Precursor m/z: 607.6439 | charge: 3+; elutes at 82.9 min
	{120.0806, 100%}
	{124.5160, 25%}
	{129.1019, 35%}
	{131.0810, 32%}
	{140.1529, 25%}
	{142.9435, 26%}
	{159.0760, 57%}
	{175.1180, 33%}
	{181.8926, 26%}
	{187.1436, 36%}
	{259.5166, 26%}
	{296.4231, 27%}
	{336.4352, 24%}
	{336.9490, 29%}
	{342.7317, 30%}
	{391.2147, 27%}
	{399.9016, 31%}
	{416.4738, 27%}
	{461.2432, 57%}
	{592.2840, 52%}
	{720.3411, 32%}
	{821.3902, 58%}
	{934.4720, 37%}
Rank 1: SAAEAVATSVLTQMASQR
Reliability: good
Other possibilities: nothing close
Mods: none; Mass error: +0.0 ppm; Share of listed intensity explained: 42%; Backbone bonds with an ion: 7 of 17; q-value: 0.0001; Source protein: Cyclic AMP-dependent transcription factor ATF-7 (ATF7, P17544); Protein positions: 444-461; Taxon: Homo sapiens; Observed mass: 1819.910 Da; Residues the ladder does not order: S1-A2, A3-V10, A15-Q17
Annotated peaks:
	{120.0806, 100%} [n/a]
	{124.5160, 25%} [n/a]
	{129.1019, 35%} [n/a]
	{131.0810, 32%} [a2]
	{140.1529, 25%} [n/a]
	{142.9435, 26%} [n/a]
	{159.0760, 57%} [b2]
	{175.1180, 33%} [y1]
	{181.8926, 26%} [n/a]
	{187.1436, 36%} [n/a]
	{259.5166, 26%} [n/a]
	{296.4231, 27%} [n/a]
	{336.4352, 24%} [n/a]
	{336.9490, 29%} [n/a]
	{342.7317, 30%} [n/a]
	{391.2147, 27%} [n/a]
	{399.9016, 31%} [n/a]
	{416.4738, 27%} [n/a]
	{461.2432, 57%} [y4]
	{592.2840, 52%} [y5]
	{720.3411, 32%} [y6]
	{821.3902, 58%} [y7]
	{934.4720, 37%} [y8]

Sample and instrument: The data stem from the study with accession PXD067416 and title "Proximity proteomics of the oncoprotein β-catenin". The sample was taken from Homo sapiens. Recorded for this sample: strain: HEK293T; material: cells, streptavidin pull-down of biotinylated proteins; treatment: biotin; dose: 500 µM biotin; time: 0.5 h biotin labelling; medium: DMEM with 10% fetal bovine serum. Digestion: trypsin. How were the spectra acquired? On LTQ Orbitrap Velos, using HCD.